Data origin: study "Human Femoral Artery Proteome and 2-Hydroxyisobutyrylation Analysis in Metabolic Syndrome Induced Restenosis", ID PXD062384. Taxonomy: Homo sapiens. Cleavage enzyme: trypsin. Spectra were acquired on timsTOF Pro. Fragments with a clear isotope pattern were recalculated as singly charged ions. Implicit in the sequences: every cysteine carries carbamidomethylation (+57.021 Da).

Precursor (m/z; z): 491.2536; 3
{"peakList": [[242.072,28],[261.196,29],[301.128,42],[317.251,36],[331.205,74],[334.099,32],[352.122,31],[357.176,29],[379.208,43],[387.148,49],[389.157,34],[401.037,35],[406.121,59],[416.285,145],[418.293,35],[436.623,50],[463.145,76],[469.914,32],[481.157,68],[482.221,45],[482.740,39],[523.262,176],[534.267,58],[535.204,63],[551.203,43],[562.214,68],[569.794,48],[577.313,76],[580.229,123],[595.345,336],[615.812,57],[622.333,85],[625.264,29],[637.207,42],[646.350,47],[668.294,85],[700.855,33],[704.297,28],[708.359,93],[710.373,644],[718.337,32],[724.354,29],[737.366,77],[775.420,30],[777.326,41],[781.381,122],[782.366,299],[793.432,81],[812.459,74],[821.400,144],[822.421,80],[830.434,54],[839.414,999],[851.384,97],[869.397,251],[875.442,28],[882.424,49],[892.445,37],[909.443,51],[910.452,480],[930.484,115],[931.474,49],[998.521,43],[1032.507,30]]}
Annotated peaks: 331.205 (y(3)), 646.350 (y(6)), 793.432 (y(7)), 930.484 (y(8)), 534.267 (y(9)²⁺), 615.812 (y(10)²⁺), 700.855 (y(12)²⁺), 775.420 (y(7)-H2O)
Sequences that fit:
1) AAVYHHFISDGVR	0.90
Mods: none
Share of listed intensity explained: 8%
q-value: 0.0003
From protein: Complement C3 (C3, P01024)
Taxon: Homo sapiens
Precursor neutral mass: 1470.739 Da
Stretches of unproven order: A2-V3, I8-D10, G11-R13